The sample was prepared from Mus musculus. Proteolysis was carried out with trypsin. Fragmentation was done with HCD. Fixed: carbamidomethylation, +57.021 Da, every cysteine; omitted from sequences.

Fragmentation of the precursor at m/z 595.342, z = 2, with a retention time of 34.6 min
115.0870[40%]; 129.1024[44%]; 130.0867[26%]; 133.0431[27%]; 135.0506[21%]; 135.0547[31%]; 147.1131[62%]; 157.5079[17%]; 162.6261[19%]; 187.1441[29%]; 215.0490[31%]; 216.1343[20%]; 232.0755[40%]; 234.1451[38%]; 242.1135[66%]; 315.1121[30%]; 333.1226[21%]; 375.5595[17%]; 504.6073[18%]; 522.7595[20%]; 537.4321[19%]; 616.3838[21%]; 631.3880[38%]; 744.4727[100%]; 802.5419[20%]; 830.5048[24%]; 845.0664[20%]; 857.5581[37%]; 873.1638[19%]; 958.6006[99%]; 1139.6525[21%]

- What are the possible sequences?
  ACTILLRGASK (0.99)

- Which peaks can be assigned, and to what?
  - 129.10: y1-H2O
- 130.09: y1-NH3
- 133.04: imm(C(cam))
- 147.11: y1
- 216.13: y2-H2O
- 232.08: b2
- 234.15: y2
- 315.11: b3-H2O
- 333.12: b3
- 631.39: y6
- 744.47: y7
- 857.56: y8
- 958.60: y9